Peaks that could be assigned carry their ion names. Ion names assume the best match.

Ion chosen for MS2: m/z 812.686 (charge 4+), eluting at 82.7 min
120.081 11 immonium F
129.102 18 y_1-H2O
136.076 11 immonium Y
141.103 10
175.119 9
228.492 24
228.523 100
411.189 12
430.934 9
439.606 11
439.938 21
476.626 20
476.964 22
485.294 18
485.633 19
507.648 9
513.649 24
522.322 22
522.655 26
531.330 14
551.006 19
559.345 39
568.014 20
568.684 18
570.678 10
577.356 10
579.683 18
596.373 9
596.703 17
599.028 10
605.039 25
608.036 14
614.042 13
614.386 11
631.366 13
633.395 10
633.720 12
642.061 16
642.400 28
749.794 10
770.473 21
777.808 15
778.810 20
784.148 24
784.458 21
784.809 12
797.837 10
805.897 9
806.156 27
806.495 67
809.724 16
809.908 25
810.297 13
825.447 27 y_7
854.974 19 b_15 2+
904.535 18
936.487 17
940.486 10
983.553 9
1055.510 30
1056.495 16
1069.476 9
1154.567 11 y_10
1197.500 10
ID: KNIILEEGK(cam)EILVGDVGQTVDDPYATFVK (10%); or KNIILEEGKEILVGD(cam)VGQTVDDPYATFVK (5%); or KNIILE(cam)EGKEILVGDVGQTVDDPYATFVK (5%); or KNIILEE(cam)GKEILVGDVGQTVDDPYATFVK (5%)
Localization is not certain.

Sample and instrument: Species sampled: Homo sapiens. The sample: strain: A549; material: cells. Digestion was done with trypsin. Setup: Orbitrap Exploris 480, HCD.